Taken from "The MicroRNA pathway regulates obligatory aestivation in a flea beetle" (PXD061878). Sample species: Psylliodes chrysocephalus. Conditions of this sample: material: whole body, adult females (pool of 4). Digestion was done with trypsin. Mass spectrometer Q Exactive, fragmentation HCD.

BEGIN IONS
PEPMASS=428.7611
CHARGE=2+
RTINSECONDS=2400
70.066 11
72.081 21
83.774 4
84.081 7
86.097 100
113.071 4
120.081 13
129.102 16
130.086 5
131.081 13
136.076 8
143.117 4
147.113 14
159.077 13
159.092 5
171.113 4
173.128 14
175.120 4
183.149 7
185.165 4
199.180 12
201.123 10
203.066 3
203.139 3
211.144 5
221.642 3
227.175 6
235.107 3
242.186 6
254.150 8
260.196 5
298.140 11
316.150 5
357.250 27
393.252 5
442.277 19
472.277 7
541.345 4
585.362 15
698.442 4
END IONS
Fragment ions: 70.066: imm. P, 84.081: imm. K-17, 86.097: imm. L/I, 129.102: y1-18, 130.086: y1-17, 131.081: a2, 147.113: y1, 159.077: b2, 173.128: internal SI-28, 183.149: internal PL-28, 199.180: internal IL-28, 201.123: internal SI, 211.144: internal PL, 227.175: internal IL, 242.186: y2-18, 254.150: b3-18, 260.196: y2, 357.250: y3, 472.277: y4, 585.362: y5, 698.442: y6
Sequence: ASILDPLK
Confidence in the match: confident, 99%
Lower-ranked matches: n/a
Modifications: none; Formula: C39H69N9O12; Calculated mass: 855.5066 Da; Mass error: +1.3 ppm; Bond coverage: 6 of 7; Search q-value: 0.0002; Species: Psylliodes chrysocephalus; Order not shown by the fragments: A1-S2